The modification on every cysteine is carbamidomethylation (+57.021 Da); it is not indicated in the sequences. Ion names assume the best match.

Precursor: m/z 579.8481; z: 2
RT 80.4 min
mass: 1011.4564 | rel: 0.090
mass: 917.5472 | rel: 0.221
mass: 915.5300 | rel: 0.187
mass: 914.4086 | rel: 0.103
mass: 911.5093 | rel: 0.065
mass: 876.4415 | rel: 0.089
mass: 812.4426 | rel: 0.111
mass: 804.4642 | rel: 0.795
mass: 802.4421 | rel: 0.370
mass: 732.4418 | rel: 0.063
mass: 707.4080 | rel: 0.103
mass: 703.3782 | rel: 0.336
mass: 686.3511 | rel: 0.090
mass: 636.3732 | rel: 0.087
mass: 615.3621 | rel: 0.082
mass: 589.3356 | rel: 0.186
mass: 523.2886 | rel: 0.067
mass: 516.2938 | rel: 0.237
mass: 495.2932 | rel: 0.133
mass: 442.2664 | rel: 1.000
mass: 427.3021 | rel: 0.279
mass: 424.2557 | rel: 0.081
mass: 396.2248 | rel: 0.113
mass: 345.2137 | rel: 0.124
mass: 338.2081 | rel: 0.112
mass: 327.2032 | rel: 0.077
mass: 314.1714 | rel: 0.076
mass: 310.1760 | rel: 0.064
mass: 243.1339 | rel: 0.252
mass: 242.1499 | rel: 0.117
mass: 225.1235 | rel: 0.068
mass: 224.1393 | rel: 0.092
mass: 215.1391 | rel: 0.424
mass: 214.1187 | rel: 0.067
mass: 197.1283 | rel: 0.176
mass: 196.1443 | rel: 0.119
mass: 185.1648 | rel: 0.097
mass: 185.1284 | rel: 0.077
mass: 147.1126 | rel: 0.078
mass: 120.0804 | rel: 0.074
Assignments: 147.1126: y1, 224.1393: b2-H2O, 225.1235: b2-NH3, 242.1499: b2, 310.1760: y2, 327.2032: int. LNV, 338.2081: b3-NH3, 396.2248: int. PALN, 495.2932: int. PALNV, 523.2886: y4, 636.3732: y5, 707.4080: y6, 732.4418: b7-H2O, 804.4642: y7, 917.5472: y8
Putative peptide: QILPALNVYK
P(correct): 99%
Competing matches: n/a
Chemical formula: C55H91N13O14
Monoisotopic mass: 1157.6808 Da
Mass error: +0.7 ppm
Intensity explained: 31%
Measured neutral mass: 1157.682 Da
Order taken from the database: Q1-I2, N7-V8
Probable second peptide in the scan: ELLVNFPPTK [z=2] - 243.1339: b2, 345.2137: y3, 442.2664: y4, 589.3356: y5, 703.3782: y6, 802.4421: y7, 915.5300: y8

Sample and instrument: Experimental condition: organism: Cuerna striata; material: spermatostyles (pooled from several males); extract: SDS-PAGE gel slice, in-gel tryptic digest; fraction: gel slice 3. Enzymatic digestion was performed using trypsin. MS used: Orbitrap Fusion Lumos.